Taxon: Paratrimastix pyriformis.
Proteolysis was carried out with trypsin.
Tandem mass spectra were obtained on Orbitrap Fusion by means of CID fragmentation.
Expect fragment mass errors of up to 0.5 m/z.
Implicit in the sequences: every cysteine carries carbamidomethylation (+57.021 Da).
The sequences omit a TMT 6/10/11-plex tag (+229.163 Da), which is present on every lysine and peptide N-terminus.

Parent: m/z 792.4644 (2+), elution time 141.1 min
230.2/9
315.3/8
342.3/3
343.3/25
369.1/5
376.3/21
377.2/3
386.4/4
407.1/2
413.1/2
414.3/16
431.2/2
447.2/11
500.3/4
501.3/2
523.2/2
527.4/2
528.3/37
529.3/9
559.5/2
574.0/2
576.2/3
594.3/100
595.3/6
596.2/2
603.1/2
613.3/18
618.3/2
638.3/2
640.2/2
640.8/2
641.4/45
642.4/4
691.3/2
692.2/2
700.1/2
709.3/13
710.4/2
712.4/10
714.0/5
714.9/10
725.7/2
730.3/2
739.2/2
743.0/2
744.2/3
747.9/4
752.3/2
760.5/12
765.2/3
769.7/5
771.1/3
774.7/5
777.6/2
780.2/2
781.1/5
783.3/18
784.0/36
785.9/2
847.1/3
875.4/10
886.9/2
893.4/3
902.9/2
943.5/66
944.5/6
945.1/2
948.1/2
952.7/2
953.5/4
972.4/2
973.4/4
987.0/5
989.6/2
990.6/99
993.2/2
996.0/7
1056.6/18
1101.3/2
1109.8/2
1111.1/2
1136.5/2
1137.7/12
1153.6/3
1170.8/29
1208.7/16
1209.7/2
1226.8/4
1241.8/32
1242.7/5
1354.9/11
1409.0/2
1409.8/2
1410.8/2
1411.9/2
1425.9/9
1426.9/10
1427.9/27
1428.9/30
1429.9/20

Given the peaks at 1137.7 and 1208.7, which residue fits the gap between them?
Measured gap 71.0 versus residue mass 71.0: a match to alanine (A).

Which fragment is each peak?
315.3: a1; 343.3: b1; 376.3: y1; 377.2: y1 M+1; 386.4: a2; 414.3: b2; 447.2: y2; 500.3: a3; 528.3: b3; 529.3: b3 M+1; 594.3: y3; 595.3: y3 M+1; 613.3: a4; 641.4: b4; 642.4: b4 M+1; 709.3: y4; 710.4: y4 M+1; 760.5: a5; 783.3: precursor-H2O^2; 875.4: b6; 943.5: y6; 944.5: y6 M+1; 990.6: b7; 1056.6: y7; 1137.7: b8; 1153.6: y8-NH3; 1170.8: y8; 1208.7: b9; 1209.7: b9 M+1; 1241.8: y9; 1242.7: y9 M+1

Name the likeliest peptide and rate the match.
LANIFSDFAK
Reliability: firm, 99%

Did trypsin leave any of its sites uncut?
Count: 0.